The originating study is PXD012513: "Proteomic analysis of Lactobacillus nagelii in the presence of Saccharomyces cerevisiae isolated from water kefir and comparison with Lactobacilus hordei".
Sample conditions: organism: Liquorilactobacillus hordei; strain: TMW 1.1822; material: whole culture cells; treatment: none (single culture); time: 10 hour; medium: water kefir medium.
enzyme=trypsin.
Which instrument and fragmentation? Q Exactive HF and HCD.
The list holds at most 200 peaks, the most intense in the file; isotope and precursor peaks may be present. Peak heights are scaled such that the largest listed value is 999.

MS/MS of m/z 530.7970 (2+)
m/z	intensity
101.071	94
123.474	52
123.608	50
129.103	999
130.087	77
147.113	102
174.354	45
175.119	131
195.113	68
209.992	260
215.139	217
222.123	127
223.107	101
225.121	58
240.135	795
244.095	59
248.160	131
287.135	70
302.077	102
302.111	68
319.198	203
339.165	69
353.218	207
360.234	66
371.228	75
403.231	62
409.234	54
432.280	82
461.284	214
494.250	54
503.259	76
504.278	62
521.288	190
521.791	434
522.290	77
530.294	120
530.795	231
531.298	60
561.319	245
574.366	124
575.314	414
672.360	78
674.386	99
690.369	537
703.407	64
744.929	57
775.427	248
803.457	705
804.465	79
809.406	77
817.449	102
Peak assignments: 147.113 (y1), 248.160 (y2), 319.198 (y3), 432.280 (y4), 561.319 (y5), 690.369 (y6), 803.457 (y7), 371.228 (b3), 129.103 (y1-H2O), 130.087 (y1-NH3), 672.360 (y6-H2O), 240.135 (b2-H2O), 353.218 (b3-H2O), 521.791 (parent-H2O²⁺), 530.795 (parent²⁺), 522.290 (parent-H2O²⁺ 13C), 531.298 (parent²⁺ 13C), 804.465 (y7 13C)
Possible peptides:
1) EKIEEIATK [very strong, 99%]
Mods: none; Monoisotopic mass: 1059.5812 Da; Error: -1.6 ppm; Explained intensity: 58%; Backbone bonds with an ion: 7 of 8; From protein: Fructosamine deglycase (BSQ49_12370, A0A3Q8CB36); Position in protein: 21-29; Organism: Liquorilactobacillus hordei
Likely co-fragmented peptide: ELNELTGKR (2+, m/z 530.29): 175.119 (y1), 360.234 (y3), 461.284 (y4), 574.366 (y5), 703.407 (y6), 817.449 (y7)